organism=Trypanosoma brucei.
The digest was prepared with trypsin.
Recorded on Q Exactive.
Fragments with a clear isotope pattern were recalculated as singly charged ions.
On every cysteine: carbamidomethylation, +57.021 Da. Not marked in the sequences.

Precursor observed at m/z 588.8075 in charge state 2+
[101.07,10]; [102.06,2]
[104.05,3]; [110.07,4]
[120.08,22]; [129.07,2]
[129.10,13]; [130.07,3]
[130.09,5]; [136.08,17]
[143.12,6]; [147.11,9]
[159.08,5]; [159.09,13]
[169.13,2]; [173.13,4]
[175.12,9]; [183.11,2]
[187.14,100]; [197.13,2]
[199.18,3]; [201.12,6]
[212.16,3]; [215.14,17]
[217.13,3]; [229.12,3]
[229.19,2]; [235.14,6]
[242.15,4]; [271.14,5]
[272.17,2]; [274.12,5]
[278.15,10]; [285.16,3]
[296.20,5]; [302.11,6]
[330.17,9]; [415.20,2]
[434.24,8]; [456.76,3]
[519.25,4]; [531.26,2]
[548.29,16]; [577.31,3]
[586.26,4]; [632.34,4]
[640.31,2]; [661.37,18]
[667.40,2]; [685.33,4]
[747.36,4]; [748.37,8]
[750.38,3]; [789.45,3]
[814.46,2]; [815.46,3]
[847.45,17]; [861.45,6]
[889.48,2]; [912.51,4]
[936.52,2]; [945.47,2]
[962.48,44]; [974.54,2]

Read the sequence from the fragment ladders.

With m/z 588.8075 and charge 2+, the precursor has a neutral mass of 1175.600 Da.

y series from the C-terminal end, starting value H2O + H+ (19.018):
y1 147.11: +128.09 = K
y2 278.15: +131.04 = M
y? 434.24: +156.09 = tentatively R, or G + V, order unknown
y? 548.29: +114.05 = N
y? 661.37: +113.08 = L/I
y? 847.45: +186.08 = W
y? 962.48: +115.03 = D
MH+ - last y ion: 214.13 = tentatively L/I + T, order unknown

Reading the b ions from the N-terminus, with a proton (1.007) as the start:
b2 215.14: +214.13 = tentatively L/I + T, order unknown
b3 330.17: +115.03 = D

Putting the steps together: [214.13 Da]DWLN[156.09 Da]MK. This is not a full sequence. I and L are not distinguished.

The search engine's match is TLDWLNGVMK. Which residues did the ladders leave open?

TL weighs 214.132, for the gap of 214.13.
GV weighs 156.090, for the gap of 156.09.
The peptide's calculated mass is 1175.601 Da.

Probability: 99%
Ions assigned:
- y1, 147.11
- y2, 278.15
- y4, 434.24
- y5, 548.29
- y6, 661.37
- y7, 847.45
- y8, 962.48
- b2, 215.14
- b3, 330.17
- y1-H2O, 129.10
- y1-NH3, 130.09
- y5-NH3, 531.26
- b2-H2O, 197.13
- a2, 187.14
- int. LD-CO, 201.12
- int. LD, 229.12
- int. NGV, 271.14
- int. DW-CO, 274.12
- int. LNG, 285.16
- int. DW, 302.11
- int. LDW, 415.20
- imm(M), 104.05
- imm(W), 159.09